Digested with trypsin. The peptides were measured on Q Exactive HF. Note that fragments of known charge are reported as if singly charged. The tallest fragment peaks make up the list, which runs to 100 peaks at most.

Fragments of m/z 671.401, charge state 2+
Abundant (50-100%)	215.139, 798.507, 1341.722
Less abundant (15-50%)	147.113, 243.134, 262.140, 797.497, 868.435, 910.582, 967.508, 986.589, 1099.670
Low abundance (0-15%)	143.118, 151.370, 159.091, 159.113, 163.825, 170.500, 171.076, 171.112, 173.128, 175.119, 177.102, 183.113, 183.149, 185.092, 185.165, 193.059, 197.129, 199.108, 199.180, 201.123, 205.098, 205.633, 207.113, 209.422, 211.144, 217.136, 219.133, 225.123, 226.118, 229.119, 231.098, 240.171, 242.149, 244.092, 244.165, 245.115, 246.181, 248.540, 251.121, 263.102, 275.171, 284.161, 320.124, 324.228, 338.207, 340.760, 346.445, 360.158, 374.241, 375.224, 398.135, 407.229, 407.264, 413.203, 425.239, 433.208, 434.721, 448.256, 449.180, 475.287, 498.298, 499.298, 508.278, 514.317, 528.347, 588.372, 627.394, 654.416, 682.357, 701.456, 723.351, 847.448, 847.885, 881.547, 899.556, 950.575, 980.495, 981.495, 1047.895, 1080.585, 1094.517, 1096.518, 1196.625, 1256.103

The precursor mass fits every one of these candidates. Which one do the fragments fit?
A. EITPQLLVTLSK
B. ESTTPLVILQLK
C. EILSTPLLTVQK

Best fit: C

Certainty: confident
Identified fragments: 147.113 [y_1], 275.171 [y_2], 374.241 [y_3], 475.287 [y_4], 588.372 [y_5], 701.456 [y_6], 798.507 [y_7], 899.556 [y_8], 986.589 [y_9], 1099.670 [y_10], 243.134 [b_2], 881.547 [y_8-H2O], 225.123 [b_2-H2O], 338.207 [b_3-H2O], 425.239 [b_4-H2O], 215.139 [a_2], 171.112 [internal TP-CO], 173.128 [internal LS-CO], 183.113 [internal LS-H2O], 183.149 [internal PL-CO], 199.108 [internal TP], 201.123 [internal LS], 211.144 [internal PL], 324.228 [internal PLL]